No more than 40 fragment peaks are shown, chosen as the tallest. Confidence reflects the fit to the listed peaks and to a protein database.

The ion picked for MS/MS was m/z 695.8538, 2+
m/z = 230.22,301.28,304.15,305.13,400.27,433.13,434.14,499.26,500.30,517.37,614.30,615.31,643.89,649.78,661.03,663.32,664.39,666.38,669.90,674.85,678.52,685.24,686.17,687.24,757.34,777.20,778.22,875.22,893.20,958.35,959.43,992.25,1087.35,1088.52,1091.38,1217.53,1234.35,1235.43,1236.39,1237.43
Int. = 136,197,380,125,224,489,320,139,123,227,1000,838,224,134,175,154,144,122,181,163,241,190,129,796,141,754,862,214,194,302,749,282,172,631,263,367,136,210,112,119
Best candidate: [+229.1629]-AVVDAASDEER
Conf.: very strong, 99%
Calculated monoisotopic mass: 1389.6939 Da
From protein: Histone PARylation factor 1 (Hpf1, Q8CFE2)
Organism: Mus musculus
Observed mass: 1389.693 Da
Order taken from the database: A6-D8, E10-R11
Ion assignments:
y2 304.15
y3 433.13
y7 777.20
b1 301.28
b2 400.27
b3 499.26
b4 614.30
b5 685.24
b8 958.35
b9 1087.35
y8-NH3 875.22
parent-H2O²⁺ 687.24

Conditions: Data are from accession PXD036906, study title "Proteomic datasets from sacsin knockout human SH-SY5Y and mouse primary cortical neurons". The biological material was derived from Mus musculus. Protein cleavage by trypsin. Fragmentation was done with CID. Low-resolution MS/MS; allow 0.5 m/z on fragment masses.